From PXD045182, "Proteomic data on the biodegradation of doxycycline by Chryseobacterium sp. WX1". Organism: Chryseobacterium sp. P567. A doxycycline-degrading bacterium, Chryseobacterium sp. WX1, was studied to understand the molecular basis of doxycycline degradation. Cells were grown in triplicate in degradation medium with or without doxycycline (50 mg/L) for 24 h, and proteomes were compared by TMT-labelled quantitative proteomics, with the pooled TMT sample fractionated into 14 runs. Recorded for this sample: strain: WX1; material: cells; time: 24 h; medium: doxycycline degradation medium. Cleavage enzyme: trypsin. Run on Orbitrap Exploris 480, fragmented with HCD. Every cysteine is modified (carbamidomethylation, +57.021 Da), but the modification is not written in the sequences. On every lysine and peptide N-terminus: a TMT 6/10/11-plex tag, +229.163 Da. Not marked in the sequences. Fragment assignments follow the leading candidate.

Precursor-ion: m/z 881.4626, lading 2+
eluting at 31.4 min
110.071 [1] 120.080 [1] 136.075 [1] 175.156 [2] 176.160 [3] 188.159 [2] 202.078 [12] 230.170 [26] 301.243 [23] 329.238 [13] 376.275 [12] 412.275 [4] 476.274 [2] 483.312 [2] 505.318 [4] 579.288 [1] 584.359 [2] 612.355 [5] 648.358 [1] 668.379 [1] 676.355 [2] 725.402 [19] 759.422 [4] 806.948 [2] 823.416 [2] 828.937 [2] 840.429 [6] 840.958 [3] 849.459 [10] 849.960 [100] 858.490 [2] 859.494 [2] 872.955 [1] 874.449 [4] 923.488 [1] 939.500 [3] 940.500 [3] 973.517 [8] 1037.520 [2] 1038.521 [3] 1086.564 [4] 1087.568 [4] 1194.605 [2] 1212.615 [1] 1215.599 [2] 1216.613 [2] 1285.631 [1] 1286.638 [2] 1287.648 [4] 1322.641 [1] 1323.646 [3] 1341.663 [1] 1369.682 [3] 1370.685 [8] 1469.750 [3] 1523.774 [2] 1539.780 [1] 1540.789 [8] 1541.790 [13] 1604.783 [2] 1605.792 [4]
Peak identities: y1+ = 376.275 | y2+ = 505.318 | y3+ = 668.379 | y4+ = 725.402 | y5+ = 840.429 | y6+ = 939.500 | y7+ = 1086.564 | y8+ = 1215.599 | y9+ = 1286.638 | b1+ = 329.238 | b2+ = 476.274 | b4+ = 676.355 | b5+ = 823.416 | b7+ = 1037.520 | y10-CH4SO+ = 1369.682 | b2-CH4SO+ = 412.275 | b3-CH4SO+ = 483.312 | b4-CH4SO+ = 612.355 | b5-CH4SO+ = 759.422 | b6-CH4SO+ = 858.490 | b7-CH4SO+ = 973.517 | b10-CH4SO+ = 1322.641 | a1+ = 301.243 | a4+ = 648.358 | precursor-CH4SO++ = 849.459 | precursor-NH3++ = 872.955 | Imm-F = 120.080 | Imm-Y = 136.075 | whole tag = 230.170 | b6-CH4SO+ isotope = 859.494 | y7+ isotope = 1087.568 | y8+ isotope = 1216.613
Best candidate: VM(ox)AEFVDGYEK
How sure: almost certain, 99%
Not ruled out: none in contention
Modifications: oxidation on M2
Molecular formula: C74[13C]8H126N14[15N]2O24S
Theoretical neutral mass: 1760.9061 Da
Precursor error: +2.6 ppm
Matched intensity: 48%
Bonds covered: 10 of 10
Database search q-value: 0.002
Residues the ladder does not order: none